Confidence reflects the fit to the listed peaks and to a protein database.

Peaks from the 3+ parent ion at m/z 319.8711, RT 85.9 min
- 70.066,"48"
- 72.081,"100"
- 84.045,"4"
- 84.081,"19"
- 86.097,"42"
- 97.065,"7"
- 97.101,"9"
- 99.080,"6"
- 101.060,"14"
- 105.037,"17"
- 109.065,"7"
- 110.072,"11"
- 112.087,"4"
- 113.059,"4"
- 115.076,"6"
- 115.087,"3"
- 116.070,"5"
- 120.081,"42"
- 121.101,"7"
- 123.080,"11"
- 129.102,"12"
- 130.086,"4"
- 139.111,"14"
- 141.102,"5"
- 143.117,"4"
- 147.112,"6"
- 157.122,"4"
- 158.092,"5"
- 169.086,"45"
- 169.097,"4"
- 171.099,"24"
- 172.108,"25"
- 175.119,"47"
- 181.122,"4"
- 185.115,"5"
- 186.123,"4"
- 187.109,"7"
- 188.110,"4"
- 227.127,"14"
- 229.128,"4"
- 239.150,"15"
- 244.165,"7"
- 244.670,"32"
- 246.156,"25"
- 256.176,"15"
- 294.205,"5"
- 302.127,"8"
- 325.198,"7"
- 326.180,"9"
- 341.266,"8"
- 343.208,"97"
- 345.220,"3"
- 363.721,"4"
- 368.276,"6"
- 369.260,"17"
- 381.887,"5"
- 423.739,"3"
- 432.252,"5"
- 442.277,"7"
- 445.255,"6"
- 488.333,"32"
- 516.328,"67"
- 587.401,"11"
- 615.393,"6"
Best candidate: VRIFVPAR (prob. 99%)
Chemical formula: C45H76N14O9
Measured neutral mass: 956.591 Da
Order taken from the database: V1-R2
Fragment assignments:
70.066  imm. P
72.081  imm. V
86.097  imm. L/I
112.087  imm. R-NH3
120.081  b2-NH3++
141.102  PA-CO internal
158.092  y1-NH3
169.097  PA internal
172.108  y3++
175.119  y1
229.128  y2-NH3
239.150  b2-NH3
246.156  y2
256.176  b2
325.198  y3-H2O
326.180  y3-NH3
341.266  a3
343.208  y3
369.260  b3
442.277  y4
488.333  a4
516.328  b4
587.401  a5
615.393  b5

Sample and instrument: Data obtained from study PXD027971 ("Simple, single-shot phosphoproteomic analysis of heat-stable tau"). Species listed for the study: Macaca mulatta and Rattus norvegicus. Heat-stable (boiled, high salt, beta-mercaptoethanol) brain lysate; DTT or TCEP reduction, iodoacetamide alkylation, trypsin digestion, C18 desalting; total or TiO2-enriched phosphopeptides; nanoAcquity C18 140 min gradient, Q Exactive Plus, top-20 DDA HCD. Sample conditions: material: dorsolateral prefrontal cortex; time: 25.3 years of age; age group: aged; extract: heat-stable fraction, total lysate (unenriched). Enzyme: trypsin.